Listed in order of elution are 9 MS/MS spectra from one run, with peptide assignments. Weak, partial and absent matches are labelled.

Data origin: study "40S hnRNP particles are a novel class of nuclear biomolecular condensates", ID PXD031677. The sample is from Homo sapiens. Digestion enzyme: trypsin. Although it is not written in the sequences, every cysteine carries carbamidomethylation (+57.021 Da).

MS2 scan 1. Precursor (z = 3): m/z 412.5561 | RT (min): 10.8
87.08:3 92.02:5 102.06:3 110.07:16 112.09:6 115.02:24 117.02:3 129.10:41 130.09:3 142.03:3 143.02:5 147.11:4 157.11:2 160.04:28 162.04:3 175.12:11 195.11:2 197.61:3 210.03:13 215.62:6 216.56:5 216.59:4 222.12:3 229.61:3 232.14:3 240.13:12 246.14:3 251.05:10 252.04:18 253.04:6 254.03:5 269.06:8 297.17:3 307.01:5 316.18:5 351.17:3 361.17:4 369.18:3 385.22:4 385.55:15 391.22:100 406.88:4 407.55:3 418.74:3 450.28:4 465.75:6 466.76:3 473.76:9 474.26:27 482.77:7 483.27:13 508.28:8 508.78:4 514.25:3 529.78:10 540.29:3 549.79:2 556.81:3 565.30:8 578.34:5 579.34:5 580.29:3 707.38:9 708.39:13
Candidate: RM(ox)GPPVGGHRR [0.90]
Modified residues: oxidation on M2; Error: -0.1 ppm; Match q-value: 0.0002
Interpreted peaks: 110.07 H immonium; 112.09 R-NH3 immonium; 157.11 y1-H2O; 175.12 y1; 229.61 b4++; 297.17 b3-CH4SO; 361.17 b3; 391.22 p-CH4SO+++; 406.88 p-NH3+++; 466.76 y9++; 565.30 y5-NH3

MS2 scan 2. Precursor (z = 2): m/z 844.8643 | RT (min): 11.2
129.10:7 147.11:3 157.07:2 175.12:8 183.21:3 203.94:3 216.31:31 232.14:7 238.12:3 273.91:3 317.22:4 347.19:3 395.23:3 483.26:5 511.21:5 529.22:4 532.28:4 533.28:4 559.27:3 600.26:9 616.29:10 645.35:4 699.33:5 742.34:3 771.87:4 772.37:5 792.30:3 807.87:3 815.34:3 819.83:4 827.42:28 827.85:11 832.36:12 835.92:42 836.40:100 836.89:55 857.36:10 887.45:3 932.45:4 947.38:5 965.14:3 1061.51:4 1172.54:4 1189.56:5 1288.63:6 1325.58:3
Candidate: WGNNNRDNNNSNNR [0.90]
Modified residues: none; Error: -1.1 ppm; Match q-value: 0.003
Interpreted peaks: 175.12 y1; 742.34 b6; 815.34 y7-NH3; 832.36 y7; 857.36 b7; 947.38 y8

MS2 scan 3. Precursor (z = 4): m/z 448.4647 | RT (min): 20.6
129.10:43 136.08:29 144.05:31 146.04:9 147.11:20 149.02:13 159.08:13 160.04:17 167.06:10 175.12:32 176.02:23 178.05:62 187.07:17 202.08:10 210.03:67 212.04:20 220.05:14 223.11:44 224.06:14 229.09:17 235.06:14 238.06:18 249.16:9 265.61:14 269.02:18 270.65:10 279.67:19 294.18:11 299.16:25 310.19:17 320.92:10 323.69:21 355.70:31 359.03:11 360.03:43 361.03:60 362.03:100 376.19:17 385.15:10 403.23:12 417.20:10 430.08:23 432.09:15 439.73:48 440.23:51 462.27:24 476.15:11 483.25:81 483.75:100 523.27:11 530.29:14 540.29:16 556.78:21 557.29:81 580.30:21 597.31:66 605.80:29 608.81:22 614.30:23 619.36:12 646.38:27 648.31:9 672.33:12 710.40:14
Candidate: NSCNVGGGGGGFKHPAFK [0.90]
Modified residues: only the fixed ones; Error: -1.2 ppm; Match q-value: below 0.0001
Interpreted peaks: 129.10 y1-H2O; 147.11 y1; 202.08 b2; 294.18 y2; 355.70 y6-NH3++; 462.27 y4; 476.15 b4; 523.27 y10++; 580.30 y12++; 608.81 y13++; 710.40 y6-NH3

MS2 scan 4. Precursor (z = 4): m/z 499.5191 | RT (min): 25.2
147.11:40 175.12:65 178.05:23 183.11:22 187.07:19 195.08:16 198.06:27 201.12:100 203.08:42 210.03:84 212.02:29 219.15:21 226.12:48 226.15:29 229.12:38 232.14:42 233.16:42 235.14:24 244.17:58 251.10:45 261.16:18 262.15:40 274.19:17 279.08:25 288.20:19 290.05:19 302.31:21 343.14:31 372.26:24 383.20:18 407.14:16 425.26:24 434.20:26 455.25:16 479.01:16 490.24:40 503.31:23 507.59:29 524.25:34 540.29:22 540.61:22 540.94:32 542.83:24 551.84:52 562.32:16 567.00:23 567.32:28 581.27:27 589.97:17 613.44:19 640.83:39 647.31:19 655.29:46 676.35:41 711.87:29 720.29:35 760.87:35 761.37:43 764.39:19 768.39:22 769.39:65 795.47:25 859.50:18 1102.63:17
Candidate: MM(ox)QPFNKPSGTFIKKPK [0.55]; alternatively M(ox)MQPFNKPSGTFIKKPK [0.35]
The site of the modification is ambiguous.
Interpreted peaks, taking the likeliest candidate: 147.11 y1; 226.15 y2-H2O; 244.17 y2; 279.08 b2; 343.14 b3-CH4SO; 372.26 y3; 407.14 b3; 503.31 y9++; 542.83 y10-H2O++; 551.84 y10++; 613.44 y5

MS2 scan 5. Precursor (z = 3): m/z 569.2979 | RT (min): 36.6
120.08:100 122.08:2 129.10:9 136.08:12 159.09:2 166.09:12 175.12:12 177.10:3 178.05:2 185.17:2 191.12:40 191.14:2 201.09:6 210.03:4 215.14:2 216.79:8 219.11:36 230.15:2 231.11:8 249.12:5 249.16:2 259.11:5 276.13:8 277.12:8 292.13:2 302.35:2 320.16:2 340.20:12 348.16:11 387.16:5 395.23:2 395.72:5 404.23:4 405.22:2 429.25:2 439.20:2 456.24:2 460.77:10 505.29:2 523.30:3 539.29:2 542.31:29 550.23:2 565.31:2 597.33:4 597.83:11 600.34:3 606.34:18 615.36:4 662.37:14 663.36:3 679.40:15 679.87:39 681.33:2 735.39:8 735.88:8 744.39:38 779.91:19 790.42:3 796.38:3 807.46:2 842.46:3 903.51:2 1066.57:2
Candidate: FAEFQYLQPGPPRR [0.99]
Modified residues: none; Error: -1.0 ppm; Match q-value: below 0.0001
Interpreted peaks: 120.08 F immonium; 136.08 Y immonium; 175.12 y1; 191.12 a2; 201.09 int(AE); 219.11 b2; 249.12 int(EF-CO); 276.13 int(FQ); 277.12 int(EF); 292.13 int(QY); 320.16 a3; 340.20 y6++; 348.16 b3; 395.72 y7-NH3++; 404.23 y7++; 439.20 int(FQY); 460.77 y8++; 505.29 int(PGPPR); 542.31 y9++; 565.31 y5-NH3; 597.83 y10-NH3++; 606.34 y10++; 662.37 y6-NH3; 679.40 y6; 679.87 y11++; 735.39 y12-H2O++; 735.88 y12-NH3++; 744.39 y12++; 779.91 y13++; 807.46 y7; 903.51 y8-NH3; 1066.57 y9-NH3

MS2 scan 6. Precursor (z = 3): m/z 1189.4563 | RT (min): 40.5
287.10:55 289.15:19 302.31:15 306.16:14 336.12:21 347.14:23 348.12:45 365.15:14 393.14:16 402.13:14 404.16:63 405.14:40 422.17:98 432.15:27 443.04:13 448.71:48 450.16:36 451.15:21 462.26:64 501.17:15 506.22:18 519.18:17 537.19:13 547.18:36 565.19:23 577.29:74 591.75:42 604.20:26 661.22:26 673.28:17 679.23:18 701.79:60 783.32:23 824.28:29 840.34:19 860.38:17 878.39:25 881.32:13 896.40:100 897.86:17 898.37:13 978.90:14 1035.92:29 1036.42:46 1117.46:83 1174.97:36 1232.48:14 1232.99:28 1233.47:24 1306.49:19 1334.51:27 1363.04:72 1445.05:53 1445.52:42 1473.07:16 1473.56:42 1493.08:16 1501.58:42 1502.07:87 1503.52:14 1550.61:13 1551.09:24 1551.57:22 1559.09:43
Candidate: GGDGYDGGYGGFDDYGGYNNYGYGNDGFDDRMR [0.99]
Modified residues: none; Error: +0.6 ppm; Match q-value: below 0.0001
Interpreted peaks: 287.10 b4; 289.15 y4++; 306.16 y2; 336.12 int(DGY); 393.14 int(GDGY); 422.17 a5; 432.15 b5-H2O; 448.71 y7++; 450.16 b5; 462.26 y3; 506.22 y8++; 537.19 a6; 547.18 b6-H2O; 565.19 b6; 577.29 y4; 591.75 y10++; 604.20 b7-H2O; 661.22 b8-H2O; 673.28 y11++; 679.23 b8; 701.79 y12++; 783.32 y13++; 824.28 b9-H2O; 840.34 y14++; 878.39 y7-H2O; 896.40 y7; 978.90 y16++; 1035.92 y18++; 1036.42 y18++ 13C; 1117.46 y19++; 1174.97 y20++; 1232.48 y21++; 1232.99 y21++ 13C; 1334.51 y23++; 1363.04 y24++; 1473.07 y26++; 1493.08 y27-NH3++; 1501.58 y27++; 1502.07 y27++ 13C; 1550.61 y28-NH3++; 1559.09 y28++

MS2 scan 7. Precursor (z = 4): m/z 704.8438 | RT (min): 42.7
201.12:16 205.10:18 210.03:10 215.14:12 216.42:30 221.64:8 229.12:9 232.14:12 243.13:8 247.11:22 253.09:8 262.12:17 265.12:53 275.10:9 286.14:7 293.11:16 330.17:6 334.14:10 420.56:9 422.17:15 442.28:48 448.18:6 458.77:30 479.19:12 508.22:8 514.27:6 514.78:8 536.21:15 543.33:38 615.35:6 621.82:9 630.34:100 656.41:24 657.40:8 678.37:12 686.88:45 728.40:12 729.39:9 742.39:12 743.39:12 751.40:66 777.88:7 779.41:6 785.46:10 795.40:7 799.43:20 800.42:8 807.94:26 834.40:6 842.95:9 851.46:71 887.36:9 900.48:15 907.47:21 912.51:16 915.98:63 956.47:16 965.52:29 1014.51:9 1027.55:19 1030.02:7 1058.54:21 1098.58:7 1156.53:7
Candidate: EYFGGFGEVESIELPMDNKTNKRR [0.90]
Modified residues: none; Error: -4.9 ppm; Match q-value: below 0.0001
Interpreted peaks: 201.12 int(SI); 205.10 int(FG); 215.14 int(IE-CO); 229.12 int(EV); 243.13 int(IE); 262.12 int(FGG); 265.12 a2; 275.10 b2-H2O; 286.14 int(GEV); 293.11 b2; 330.17 int(ESI); 334.14 int(FGE); 420.56 y10+++; 422.17 b3-H2O; 458.77 y7++; 479.19 b4-H2O; 536.21 b5-H2O; 621.82 y10-NH3++; 630.34 y10++; 678.37 y11-NH3++; 686.88 y11++; 742.39 y12-H2O++; 751.40 y12++; 785.46 y6-NH3; 799.43 y13-NH3++; 807.94 y13++; 842.95 y14-NH3++; 851.46 y14++; 887.36 b8; 907.47 y15-NH3++; 915.98 y15++; 965.52 y16++; 1030.02 y17++; 1058.54 y18++

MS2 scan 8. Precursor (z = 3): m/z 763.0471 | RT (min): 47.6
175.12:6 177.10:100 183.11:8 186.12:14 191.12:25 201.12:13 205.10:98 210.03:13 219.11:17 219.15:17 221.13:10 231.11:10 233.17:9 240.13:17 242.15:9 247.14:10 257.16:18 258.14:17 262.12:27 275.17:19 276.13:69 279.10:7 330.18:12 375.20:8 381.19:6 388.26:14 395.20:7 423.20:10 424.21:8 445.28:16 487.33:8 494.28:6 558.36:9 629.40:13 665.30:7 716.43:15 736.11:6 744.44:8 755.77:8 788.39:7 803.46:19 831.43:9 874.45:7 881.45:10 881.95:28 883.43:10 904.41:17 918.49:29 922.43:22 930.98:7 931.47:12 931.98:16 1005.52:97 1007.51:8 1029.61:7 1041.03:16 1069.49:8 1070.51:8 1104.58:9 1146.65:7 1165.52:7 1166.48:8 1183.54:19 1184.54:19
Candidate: EKICDYLFNVSDSSALNLAK [0.99]
Modified residues: only the fixed ones; Error: -0.3 ppm; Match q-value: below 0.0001
Interpreted peaks: 201.12 y2-NH3; 240.13 b2-H2O; 258.14 b2; 375.20 int(LFN); 445.28 y4; 558.36 y5; 629.40 y6; 716.43 y7; 803.46 y8; 904.41 b7-H2O; 918.49 y9; 922.43 b7; 1005.52 y10; 1069.49 b8; 1104.58 y11; 1183.54 b9; 1184.54 b9 13C

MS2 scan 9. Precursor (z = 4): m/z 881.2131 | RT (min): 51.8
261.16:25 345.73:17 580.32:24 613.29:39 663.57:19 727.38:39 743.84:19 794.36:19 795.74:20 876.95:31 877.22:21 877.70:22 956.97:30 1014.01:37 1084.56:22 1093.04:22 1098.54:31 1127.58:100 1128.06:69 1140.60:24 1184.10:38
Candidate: (ac)-VEADRPGKLFIGGLNTETNEKALEAVFGKYGR [0.85]; alternatively VEADRPGK(ac)LFIGGLNTETNEKALEAVFGKYGR [0.05]
The site of the modification is ambiguous.
Modified residues: acetylation on the N-terminus; Error: -2.3 ppm; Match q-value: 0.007
Interpreted peaks, taking the likeliest candidate: 261.16 int(LF); 580.32 y5; 613.29 b5; 727.38 y6; 876.95 p-NH3++++; 956.97 y17++; 1014.01 y18++; 1084.56 y30+++; 1127.58 y21++; 1184.10 y22++